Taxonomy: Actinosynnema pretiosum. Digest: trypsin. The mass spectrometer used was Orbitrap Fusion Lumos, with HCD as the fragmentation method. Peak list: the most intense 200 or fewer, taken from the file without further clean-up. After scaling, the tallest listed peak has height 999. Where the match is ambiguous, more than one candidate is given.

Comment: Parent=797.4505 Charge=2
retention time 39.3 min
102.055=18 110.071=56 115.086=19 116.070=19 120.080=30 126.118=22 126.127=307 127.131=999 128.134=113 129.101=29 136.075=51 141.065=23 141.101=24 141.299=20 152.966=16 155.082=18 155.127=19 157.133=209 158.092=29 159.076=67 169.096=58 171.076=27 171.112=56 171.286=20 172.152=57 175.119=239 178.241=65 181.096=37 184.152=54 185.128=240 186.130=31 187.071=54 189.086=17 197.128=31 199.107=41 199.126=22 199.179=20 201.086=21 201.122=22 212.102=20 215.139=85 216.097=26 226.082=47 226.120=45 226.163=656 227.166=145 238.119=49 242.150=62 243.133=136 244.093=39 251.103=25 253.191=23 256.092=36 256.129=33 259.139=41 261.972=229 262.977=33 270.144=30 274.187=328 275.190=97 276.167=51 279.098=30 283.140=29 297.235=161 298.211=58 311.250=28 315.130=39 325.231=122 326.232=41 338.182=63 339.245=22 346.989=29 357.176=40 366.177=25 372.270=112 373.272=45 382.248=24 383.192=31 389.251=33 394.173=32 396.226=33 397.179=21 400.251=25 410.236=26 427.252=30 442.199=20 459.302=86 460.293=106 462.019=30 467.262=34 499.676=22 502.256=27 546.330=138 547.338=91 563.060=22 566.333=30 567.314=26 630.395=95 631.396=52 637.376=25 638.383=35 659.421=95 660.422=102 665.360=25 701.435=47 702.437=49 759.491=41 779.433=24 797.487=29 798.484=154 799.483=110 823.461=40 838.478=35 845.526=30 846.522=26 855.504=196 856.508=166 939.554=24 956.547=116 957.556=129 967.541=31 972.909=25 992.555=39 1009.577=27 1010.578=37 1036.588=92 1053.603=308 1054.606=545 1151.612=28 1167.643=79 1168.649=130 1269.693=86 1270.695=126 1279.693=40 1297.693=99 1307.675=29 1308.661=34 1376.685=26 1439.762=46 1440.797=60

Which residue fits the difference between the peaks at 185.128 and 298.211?
The residue matching the gap of 113.083 is leucine or isoleucine (L/I), residue mass 113.084.

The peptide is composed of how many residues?
Its length is 16 residues.

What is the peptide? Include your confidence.
#1 AIIENPTGPAGLALTR, probability 0.99

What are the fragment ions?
{"175.119": "y1+", "276.167": "y2+", "389.251": "y3+", "460.293": "y4+", "630.395": "y6+", "701.435": "y7+", "855.504": "y9+", "956.547": "y10+", "1053.603": "y11+", "1167.643": "y12+", "185.128": "b2+", "298.211": "b3+", "427.252": "b4+", "158.092": "y1-NH3+", "259.139": "y2-NH3+", "838.478": "y9-NH3+", "1036.588": "y11-NH3+", "157.133": "a2+", "226.120": "int. GPA", "238.119": "int. PTG-H2O", "242.150": "int. AGL", "256.129": "int. PTG", "283.140": "int. GPAG", "357.176": "int. IEN", "410.236": "int. PAGLA", "102.055": "E immonium", "186.130": "b2+ isotope", "631.396": "y6+ isotope", "856.508": "y9+ isotope", "957.556": "y10+ isotope"}

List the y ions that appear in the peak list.
y1, y2, y3, y4, y6, y7, y9, y10, y11 and y12.

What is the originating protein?
Transketolase (KCV87_29525, A0AA45R7L6), residues 535 to 550.

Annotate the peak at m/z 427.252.
For m/z 427.252, the assignment is b4+: the first 4 residues (AIIE), charge 1+.